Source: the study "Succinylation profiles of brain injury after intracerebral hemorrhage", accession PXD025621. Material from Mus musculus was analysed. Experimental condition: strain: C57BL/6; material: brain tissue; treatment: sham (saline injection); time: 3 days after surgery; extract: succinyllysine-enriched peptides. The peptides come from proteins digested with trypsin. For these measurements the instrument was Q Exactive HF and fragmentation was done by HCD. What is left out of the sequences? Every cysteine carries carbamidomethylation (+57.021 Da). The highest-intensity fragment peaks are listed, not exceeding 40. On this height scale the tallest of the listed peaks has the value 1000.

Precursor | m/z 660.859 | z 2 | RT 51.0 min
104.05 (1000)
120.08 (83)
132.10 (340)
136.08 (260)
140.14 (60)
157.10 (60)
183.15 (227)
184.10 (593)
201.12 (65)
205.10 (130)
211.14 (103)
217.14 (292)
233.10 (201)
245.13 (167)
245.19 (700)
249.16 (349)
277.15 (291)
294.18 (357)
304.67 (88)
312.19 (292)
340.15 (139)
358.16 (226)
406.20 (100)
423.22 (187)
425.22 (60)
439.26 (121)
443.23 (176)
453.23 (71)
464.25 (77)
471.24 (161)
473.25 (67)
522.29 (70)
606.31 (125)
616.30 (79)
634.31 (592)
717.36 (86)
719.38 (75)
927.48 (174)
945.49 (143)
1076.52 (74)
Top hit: YLEK(succ)PITMLL, 0.99
Bond coverage: 6 of 9; Precursor neutral mass: 1319.703 Da; Residues the ladder does not order: Y1-L2, P5-T7
Labelled peaks: immonium M (104.05); y2 (245.19); b4 (634.31); int(PIT-H2O) (294.18); a2 (249.16); y1 (132.10); int(PIT) (312.19); int(ML-CO) (217.14); b2 (277.15); immonium Y (136.08); int(PI-CO) (183.15); int(EK(succ)) (358.16); int(TM) (233.10); int(PITM) (443.23); b7-H2O (927.48); int(ML) (245.13); int(LEK(succ)) (471.24); b7 (945.49); int(EK(succ)-H2O) (340.15); int(TM-CO) (205.10); int(K(succ)PI) (439.26); int(PI) (211.14); b3 (406.20); b4-H2O (616.30); b7-H2O++ (464.25); b8 (1076.52); int(LEK(succ)-H2O) (453.23); b7++ (473.25)